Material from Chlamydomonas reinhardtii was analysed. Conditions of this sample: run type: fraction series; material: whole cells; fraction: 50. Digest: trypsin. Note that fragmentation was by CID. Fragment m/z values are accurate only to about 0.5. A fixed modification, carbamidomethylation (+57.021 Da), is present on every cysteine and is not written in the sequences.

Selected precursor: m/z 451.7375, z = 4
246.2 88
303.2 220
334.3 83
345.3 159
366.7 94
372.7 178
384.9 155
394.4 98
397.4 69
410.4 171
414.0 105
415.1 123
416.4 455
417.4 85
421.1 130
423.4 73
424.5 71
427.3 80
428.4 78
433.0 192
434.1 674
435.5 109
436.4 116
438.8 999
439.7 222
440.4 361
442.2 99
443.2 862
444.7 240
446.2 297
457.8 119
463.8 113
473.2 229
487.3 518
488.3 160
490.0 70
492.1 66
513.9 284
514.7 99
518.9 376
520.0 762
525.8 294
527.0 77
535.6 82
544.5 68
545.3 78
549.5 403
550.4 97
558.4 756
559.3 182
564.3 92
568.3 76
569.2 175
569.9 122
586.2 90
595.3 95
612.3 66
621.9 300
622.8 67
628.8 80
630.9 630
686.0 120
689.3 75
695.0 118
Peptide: TKQDGHTPLHMAAIAGR [very high, 99%]
Formula: C76H126N26O23S | Calculated monoisotopic mass: 1802.9210 Da | Protein: Histone deacetylase domain-containing protein (CHLRE_11g477800v5, A0A2K3D8H4) | Organism: Chlamydomonas reinhardtii | Observed mass: 1802.921 Da | Stretches of unproven order: T1-D4, G5-H6, P8-L9, A15-R17
Assignments: 303.2 = y3, 416.4 = y4, 487.3 = y5, 558.4 = y6, 689.3 = y7, 414.0 = y8++, 518.9 = y10++, 473.2 = b4, 334.3 = b6++, 384.9 = b7++, 490.0 = b9++, 695.0 = b13++, 549.5 = b10-H2O++, 417.4 = y4 13C, 488.3 = y5 13C, 559.3 = y6 13C